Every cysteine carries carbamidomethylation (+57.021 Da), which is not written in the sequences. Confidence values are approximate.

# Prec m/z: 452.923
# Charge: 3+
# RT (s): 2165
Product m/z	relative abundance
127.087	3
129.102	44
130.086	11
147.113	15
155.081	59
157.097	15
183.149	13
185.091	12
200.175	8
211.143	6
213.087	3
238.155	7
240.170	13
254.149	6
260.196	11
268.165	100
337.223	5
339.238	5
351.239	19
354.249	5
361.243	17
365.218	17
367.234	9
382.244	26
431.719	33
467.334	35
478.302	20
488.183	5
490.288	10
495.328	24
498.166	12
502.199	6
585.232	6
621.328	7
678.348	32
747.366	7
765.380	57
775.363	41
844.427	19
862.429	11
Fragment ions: y1 (147.113), y2 (260.196), y3 (361.243), y4 (490.288), y5 (621.328), y6 (678.348), y7 (765.380), y8 (862.429), y8++ (431.719), b4 (382.244), b5 (495.328), y1-H2O (129.102), y1-NH3 (130.086), y7-H2O (747.366), y8-H2O (844.427), b2-NH3 (211.143), b4-NH3 (365.218), b5-NH3 (478.302), a2 (200.175), a4 (354.249), a5 (467.334), internal-PG-CO (127.087), internal-PG (155.081), internal-PS-CO (157.097), internal-PS (185.091), internal-VPG (254.149), internal-PGI (268.165), internal-VPGI (367.234), internal-PSGME (502.199)
Assignment: KVPGIPSGMETLK, very high
Formula: C60H105N15O18S; Matched intensity: 83%; Protein: Sulfotransferase 1A2 (SULT1A2, P50226); Position in protein: 85-97; Species: Homo sapiens; Observed mass: 1355.747 Da

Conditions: The specimen is from Homo sapiens. Fragmentation mode: HCD.